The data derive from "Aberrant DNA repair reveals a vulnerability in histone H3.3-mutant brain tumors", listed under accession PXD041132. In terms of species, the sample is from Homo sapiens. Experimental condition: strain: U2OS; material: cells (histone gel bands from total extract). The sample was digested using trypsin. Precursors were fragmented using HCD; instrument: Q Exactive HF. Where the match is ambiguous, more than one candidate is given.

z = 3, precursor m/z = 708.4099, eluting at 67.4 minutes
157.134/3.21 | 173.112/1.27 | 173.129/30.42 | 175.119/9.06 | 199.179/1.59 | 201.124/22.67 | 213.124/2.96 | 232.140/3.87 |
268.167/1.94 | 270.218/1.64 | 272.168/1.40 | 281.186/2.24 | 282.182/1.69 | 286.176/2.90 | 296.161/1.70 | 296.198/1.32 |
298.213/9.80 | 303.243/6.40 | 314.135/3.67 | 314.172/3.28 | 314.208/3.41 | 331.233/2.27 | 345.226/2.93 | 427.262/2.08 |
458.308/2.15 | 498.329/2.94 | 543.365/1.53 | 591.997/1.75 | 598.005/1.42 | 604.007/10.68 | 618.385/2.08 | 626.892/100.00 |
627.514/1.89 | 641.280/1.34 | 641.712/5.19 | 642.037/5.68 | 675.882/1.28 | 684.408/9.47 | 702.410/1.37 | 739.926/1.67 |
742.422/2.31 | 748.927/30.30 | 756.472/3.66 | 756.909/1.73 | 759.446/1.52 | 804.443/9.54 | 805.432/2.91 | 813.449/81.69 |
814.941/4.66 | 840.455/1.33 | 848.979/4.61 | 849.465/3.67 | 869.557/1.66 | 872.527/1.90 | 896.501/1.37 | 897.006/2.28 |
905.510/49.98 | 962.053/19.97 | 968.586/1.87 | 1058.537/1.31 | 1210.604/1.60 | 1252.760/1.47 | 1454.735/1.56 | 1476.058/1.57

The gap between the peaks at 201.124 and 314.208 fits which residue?
The residue matching the gap of 113.084 is leucine or isoleucine (L/I), residue mass 113.084.

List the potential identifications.
SLLK[Propionyl]EEDPAVLISEVLRR (90%)

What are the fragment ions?
| m/z | ion |
|---|---|
| 626.892 | y11^2 |
| 813.449 | y14^2 |
| 905.510 | y15^2 |
| 173.129 | a2 |
| 748.927 | y13^2 |
| 201.124 | b2 |
| 962.053 | y16^2 |
| 604.007 | y15^3 |
| 298.213 | int LK[Propionyl] |
| 804.443 | y14-H2O^2 |
| 684.408 | y12^2 |
| 175.119 | y1 |
| 314.208 | b3 |
| 314.172 | int K[Propionyl]E |
| 498.329 | b4 |
| 286.176 | int K[Propionyl]E-CO |
| 742.422 | y6-NH3 |
| 897.006 | b16^2 |
| 618.385 | y11-NH3^2 |
| 268.167 | int PAV |
| 872.527 | y7 |
| 968.586 | y8-NH3 |
| 296.161 | int K[Propionyl]E-H2O |
| 739.926 | y13-H2O^2 |
| 270.218 | int LK[Propionyl]-CO |
| 759.446 | y6 |
| 1252.760 | y11 |
| 702.410 | precursor-H2O^3 |
| 896.501 | y15-H2O^2 |
| 840.455 | b15^2 |
| 296.198 | b3-H2O |